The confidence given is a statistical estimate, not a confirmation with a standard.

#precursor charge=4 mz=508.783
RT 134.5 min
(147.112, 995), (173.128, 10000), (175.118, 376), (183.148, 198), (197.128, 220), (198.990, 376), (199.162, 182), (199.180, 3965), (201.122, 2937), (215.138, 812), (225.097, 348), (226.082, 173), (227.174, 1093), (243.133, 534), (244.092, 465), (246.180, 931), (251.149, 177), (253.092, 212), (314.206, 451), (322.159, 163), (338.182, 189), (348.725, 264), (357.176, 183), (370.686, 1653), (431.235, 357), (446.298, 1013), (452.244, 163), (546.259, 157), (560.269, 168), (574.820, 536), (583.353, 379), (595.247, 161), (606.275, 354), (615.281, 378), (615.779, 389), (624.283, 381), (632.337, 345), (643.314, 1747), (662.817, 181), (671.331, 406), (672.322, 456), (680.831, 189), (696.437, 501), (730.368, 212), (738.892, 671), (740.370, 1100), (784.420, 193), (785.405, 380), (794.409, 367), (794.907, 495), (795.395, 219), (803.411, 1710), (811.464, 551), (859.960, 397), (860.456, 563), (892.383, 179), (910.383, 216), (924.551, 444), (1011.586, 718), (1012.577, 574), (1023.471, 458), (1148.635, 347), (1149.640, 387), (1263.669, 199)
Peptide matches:
- SLLIENVDHSIDLHSIVK (99%)
Modified residues: none | Cleavages seen: 14 of 17 | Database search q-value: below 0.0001 | Protein: RNA-binding protein NAB6 (NAB6, Q03735) | Location: 215-232 | Order taken from the database: S1-L2, N6-V7, S15-I16
Fragment ions:
- 147.11: y(1)
- 173.13: a(2)
- 199.18: int(LL-CO)
- 201.12: b(2)
- 215.14: y(4)-NH3²⁺
- 225.10: int(HS)
- 226.08: int(EN-H2O)
- 227.17: int(LL)
- 243.13: int(IE)
- 244.09: int(EN)
- 246.18: y(2)
- 251.15: int(LH)
- 253.09: int(DH)
- 314.21: b(3)
- 338.18: int(HSI)
- 348.73: y(6)²⁺
- 357.18: int(IEN)
- 446.30: y(4)
- 574.82: y(10)²⁺
- 583.35: y(5)
- 632.34: y(11)²⁺
- 696.44: y(6)
- 730.37: y(13)-NH3²⁺
- 738.89: y(13)²⁺
- 785.41: b(14)-NH3²⁺
- 794.41: y(14)-H2O²⁺
- 794.91: y(14)-NH3²⁺
- 803.41: y(14)²⁺
- 811.46: y(7)
- 859.96: y(15)²⁺
- 860.46: y(15)²⁺ iso1
- 924.55: y(8)
- 1011.59: y(9)
- 1148.64: y(10)
- 1149.64: y(10) iso1
- 1263.67: y(11)

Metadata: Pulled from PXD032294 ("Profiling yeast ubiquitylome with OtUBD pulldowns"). The biological source of the sample is Saccharomyces cerevisiae. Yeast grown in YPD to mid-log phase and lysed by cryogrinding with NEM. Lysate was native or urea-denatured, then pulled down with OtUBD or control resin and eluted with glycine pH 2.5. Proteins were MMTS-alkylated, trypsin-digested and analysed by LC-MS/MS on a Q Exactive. Conditions of this sample: material: whole cell lysate, affinity pulldown eluate; medium: YPD; time: mid-exponential phase. Peptides were produced with trypsin as the protease. Acquisition was done on Q Exactive.